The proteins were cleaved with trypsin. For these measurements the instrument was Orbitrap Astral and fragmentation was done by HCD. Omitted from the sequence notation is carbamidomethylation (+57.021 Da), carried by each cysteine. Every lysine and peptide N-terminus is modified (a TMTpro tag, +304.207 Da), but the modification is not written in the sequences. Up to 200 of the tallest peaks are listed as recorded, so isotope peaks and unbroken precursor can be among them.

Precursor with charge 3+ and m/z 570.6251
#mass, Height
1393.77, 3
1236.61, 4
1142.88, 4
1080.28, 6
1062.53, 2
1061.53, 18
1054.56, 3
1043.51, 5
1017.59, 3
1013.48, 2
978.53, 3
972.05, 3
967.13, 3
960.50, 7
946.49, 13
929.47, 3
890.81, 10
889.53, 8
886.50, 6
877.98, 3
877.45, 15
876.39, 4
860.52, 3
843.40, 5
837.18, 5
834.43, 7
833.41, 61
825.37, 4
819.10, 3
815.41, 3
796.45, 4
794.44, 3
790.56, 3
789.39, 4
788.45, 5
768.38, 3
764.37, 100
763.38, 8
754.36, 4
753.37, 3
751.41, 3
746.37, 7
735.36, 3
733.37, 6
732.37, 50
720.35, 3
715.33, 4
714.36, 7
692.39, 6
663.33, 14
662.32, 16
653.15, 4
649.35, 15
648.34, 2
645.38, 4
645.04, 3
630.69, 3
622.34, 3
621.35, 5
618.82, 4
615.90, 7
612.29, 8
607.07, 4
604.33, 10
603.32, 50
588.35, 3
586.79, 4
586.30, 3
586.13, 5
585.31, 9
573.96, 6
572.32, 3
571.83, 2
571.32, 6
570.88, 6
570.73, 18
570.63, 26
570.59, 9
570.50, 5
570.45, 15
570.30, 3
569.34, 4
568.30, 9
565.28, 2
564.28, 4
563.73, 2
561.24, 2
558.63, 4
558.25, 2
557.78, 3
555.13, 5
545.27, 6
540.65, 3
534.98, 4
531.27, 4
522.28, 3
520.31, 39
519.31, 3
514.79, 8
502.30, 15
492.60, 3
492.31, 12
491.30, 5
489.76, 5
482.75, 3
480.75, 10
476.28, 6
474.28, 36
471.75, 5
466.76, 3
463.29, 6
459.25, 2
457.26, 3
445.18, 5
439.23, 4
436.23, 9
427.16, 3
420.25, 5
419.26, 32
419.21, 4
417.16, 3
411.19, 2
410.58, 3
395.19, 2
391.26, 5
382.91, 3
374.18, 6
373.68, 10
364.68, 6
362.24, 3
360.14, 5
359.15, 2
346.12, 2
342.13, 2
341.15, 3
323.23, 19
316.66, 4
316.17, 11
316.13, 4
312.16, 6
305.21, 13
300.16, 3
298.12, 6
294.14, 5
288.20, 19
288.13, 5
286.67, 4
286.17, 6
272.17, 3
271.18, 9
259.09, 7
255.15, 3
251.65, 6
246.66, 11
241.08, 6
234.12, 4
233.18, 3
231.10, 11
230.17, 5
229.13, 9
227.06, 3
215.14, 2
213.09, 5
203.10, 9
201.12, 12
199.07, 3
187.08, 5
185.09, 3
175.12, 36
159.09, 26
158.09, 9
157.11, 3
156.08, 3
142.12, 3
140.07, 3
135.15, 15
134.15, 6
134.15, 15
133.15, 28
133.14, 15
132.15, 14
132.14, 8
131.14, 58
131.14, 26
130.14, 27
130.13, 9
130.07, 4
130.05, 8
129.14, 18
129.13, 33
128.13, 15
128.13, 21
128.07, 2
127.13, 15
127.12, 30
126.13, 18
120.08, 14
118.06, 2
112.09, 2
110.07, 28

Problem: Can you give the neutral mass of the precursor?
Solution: 1708.853 Da, where the mass equals 3 times (m/z − 1.00728).

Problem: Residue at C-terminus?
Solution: Arginine (R)

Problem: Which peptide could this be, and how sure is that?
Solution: NTEDLTEEWLR, firm, 99%

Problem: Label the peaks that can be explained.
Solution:
ion	m/z
y_1	175.12
y_2	288.20
y_3	474.28
y_4	603.32
y_5	732.37
y_6	833.41
y_7	946.49
y_8	1061.53
b_1	419.26
b_2	520.31
b_3	649.35
b_4	764.37
b_5	877.45
y_1-H2O	157.11
y_1-NH3	158.09
y_2-NH3	271.18
y_3-NH3	457.26
y_3-NH3²⁺	229.13
y_4-H2O	585.31
y_4-NH3	586.30
y_5-H2O	714.36
y_5-NH3	715.33
y_6-H2O	815.41
y_7-NH3	929.47
y_8-H2O	1043.51
b_2-H2O	502.30
b_4-H2O	746.37
b_6-H2O	960.50
a_1	391.26
a_2	492.31
a_3	621.35
precursor³⁺	570.63
int. TE-CO	203.10
int. TE-H2O	213.09
int. LT	215.14
int. TE	231.10
int. EE-H2O	241.08
int. EE	259.09
int. EW-CO	288.13
int. EW-H2O	298.12
int. EW	316.13
int. TEE-H2O	342.13
int. TED	346.12
int. TEE	360.14
int. EEWL	558.25
Imm-R-NH3	112.09
Imm-W	159.09
whole tag	305.21
reporter ion	126.13
reporter ion	127.12
reporter ion	127.13
reporter ion	128.13
reporter ion	128.13
reporter ion	129.13
reporter ion	129.14
reporter ion	130.13
reporter ion	130.14
reporter ion	131.14
reporter ion	131.14
reporter ion	132.14
reporter ion	132.15
reporter ion	133.14
reporter ion	133.15
reporter ion	134.15
reporter ion	134.15
reporter ion	135.15
y_4 iso1	604.33
y_5 iso1	733.37
y_8 iso1	1062.53